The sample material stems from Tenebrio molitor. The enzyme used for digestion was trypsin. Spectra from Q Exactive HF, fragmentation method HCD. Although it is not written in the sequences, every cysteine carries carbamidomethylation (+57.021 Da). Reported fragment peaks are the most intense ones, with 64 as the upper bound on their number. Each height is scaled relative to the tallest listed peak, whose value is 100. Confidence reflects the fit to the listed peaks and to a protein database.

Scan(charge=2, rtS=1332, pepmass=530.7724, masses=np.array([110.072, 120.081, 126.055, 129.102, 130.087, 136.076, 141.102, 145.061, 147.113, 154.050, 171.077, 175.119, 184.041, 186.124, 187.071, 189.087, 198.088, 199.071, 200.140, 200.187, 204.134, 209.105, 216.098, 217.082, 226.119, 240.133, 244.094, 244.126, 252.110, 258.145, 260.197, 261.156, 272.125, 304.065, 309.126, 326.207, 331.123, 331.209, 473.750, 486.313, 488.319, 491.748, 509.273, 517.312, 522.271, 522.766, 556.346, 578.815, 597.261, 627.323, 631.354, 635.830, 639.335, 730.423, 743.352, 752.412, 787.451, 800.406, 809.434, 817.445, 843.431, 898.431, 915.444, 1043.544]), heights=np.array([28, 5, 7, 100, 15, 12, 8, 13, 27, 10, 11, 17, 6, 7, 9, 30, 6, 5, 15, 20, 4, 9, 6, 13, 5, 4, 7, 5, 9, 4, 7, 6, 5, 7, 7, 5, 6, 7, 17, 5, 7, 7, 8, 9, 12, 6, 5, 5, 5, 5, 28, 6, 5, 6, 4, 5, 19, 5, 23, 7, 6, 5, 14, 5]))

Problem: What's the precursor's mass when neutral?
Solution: The value is 1059.530 Da, the product of (m/z − 1.00728) and 2.

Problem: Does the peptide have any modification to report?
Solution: The answer is no.

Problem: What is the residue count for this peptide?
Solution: 11 residues long.

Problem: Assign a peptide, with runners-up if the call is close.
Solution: SGEGVNSVGVR
Certainty: confident

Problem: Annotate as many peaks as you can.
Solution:
mz,ion
145.061,b2+
175.119,y1+
331.123,b4+
331.209,y3+
517.312,y5+
631.354,y6+
730.423,y7+
787.451,y8+

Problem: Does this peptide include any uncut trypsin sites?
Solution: Count: 0.

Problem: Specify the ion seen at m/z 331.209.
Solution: The peak at m/z 331.209 is assigned to y3+, which represents the last 3 residues (GVR), charge 1+.

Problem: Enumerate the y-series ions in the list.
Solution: y1, y3, y5, y6, y7 and y8.

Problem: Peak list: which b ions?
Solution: b2 and b4.